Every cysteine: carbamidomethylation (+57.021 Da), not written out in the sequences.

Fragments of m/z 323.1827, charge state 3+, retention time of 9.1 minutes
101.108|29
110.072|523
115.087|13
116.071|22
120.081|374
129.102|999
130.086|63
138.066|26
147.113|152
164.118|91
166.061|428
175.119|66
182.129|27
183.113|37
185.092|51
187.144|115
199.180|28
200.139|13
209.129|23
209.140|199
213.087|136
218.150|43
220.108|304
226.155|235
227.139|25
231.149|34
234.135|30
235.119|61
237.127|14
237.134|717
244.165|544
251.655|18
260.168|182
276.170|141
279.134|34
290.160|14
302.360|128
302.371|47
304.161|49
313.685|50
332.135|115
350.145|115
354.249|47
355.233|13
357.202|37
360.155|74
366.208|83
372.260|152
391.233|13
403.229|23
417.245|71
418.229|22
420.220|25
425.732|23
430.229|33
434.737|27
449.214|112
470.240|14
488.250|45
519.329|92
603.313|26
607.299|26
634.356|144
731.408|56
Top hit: VHPDFKPK [0.99]
Elemental formula: C46H70N12O11; Precursor neutral mass: 966.526 Da; Cleavage: one end was not made by the enzyme; Residues the ladder does not order: none
Marked peaks:
  101.11 K immonium
  110.07 H immonium
  120.08 F immonium
  129.10 y(1)-H2O
  130.09 y(1)-NH3
  147.11 y(1)
  185.09 internal PD-CO
  209.14 a(2)
  213.09 internal PD
  226.16 y(2)-H2O
  227.14 y(2)-NH3
  235.12 internal HP
  237.13 b(2)
  244.17 y(2)
  251.66 y(4)-NH3 2+
  260.17 y(4) 2+
  276.17 internal FK
  290.16 y(7) 3+
  350.15 internal HPD
  354.25 y(3)-H2O
  355.23 y(3)-NH3
  357.20 y(6)-H2O 2+
  360.16 internal PDF
  366.21 y(6) 2+
  372.26 y(3)
  425.73 y(7)-H2O 2+
  434.74 y(7) 2+
  449.21 b(4)
  488.25 internal PDFK
  519.33 y(4)
  634.36 y(5)
  731.41 y(6)

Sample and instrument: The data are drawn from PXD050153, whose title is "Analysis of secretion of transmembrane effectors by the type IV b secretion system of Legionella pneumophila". The analysed material came from Legionella pneumophila. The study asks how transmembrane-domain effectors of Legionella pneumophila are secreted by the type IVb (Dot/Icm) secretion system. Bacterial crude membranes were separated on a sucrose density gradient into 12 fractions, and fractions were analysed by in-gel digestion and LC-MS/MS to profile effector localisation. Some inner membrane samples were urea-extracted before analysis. Enzyme: trypsin. Fragmentation: HCD; instrument: Q Exactive.